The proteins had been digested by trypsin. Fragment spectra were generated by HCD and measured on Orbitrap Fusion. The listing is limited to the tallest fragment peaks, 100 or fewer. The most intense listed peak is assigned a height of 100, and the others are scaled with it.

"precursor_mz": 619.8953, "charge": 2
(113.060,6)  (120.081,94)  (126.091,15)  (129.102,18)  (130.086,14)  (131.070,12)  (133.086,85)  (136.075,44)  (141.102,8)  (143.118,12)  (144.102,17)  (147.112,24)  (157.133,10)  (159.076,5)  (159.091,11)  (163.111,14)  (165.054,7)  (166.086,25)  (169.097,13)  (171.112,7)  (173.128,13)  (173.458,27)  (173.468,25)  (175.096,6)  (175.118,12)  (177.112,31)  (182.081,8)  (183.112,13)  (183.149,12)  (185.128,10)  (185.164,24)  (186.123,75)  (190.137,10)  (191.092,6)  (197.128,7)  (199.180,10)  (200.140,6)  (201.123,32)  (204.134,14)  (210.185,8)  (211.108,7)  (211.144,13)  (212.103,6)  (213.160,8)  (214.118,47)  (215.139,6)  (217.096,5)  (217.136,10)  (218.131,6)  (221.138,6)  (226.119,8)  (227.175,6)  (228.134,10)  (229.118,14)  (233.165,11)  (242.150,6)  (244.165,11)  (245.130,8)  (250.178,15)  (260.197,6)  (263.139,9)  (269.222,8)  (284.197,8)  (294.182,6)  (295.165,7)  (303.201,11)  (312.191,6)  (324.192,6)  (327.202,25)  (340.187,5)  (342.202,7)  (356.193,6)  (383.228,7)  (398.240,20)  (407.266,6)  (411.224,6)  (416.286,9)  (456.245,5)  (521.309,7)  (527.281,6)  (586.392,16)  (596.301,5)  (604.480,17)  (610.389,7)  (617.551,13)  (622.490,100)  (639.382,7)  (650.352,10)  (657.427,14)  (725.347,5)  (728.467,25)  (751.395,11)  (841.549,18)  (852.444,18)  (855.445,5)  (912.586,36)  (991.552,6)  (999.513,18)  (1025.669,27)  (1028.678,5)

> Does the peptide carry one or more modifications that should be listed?
No reportable modification.

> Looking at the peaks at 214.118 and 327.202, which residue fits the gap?
Gap: 113.084 | Match: leucine or isoleucine (L/I) | Residue mass: 113.084

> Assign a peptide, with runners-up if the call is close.
NVIAIAAGILVGK
Chance of being right: 99%
Other possibilities: -

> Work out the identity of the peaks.
y1-H2O 129.102
y1-NH3 130.086
y1 147.112
a2 186.123
y2 204.134
b2 214.118
AGI internal 242.150
VIA internal 284.197
y3 303.201
b3 327.202
b4 398.240
y4 416.286
y6 586.392
y7 657.427
y8 728.467
y9 841.549
y10 912.586
y11 1025.669

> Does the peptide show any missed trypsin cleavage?
None present.